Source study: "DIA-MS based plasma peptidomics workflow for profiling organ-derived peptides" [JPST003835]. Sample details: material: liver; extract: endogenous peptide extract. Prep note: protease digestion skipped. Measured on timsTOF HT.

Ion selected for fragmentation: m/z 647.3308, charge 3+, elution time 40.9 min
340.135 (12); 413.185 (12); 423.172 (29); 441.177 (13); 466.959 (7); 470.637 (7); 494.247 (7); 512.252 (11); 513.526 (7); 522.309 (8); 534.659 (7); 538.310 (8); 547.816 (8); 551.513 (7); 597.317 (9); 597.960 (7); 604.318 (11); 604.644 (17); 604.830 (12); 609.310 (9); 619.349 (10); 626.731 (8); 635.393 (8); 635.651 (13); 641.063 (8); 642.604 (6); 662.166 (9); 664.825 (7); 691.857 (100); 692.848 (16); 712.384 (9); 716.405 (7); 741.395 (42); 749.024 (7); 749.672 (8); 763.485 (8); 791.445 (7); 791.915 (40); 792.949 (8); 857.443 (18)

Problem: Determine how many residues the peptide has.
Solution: It contains 17 residues.

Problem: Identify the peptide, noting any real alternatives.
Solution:
#1 EPMTVSSDQMAKLRSLF (very strong, 99%)

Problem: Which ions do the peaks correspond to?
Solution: 522.309 -> y4, 635.393 -> y5, 763.485 -> y6, 604.830 -> y10^2, 691.857 -> y12^2, 741.395 -> y13^2, 791.915 -> y14^2, 857.443 -> y15^2, 604.318 -> y16^3, 538.310 -> y9-H2O^2, 340.135 -> b3-H2O, 441.177 -> b4-H2O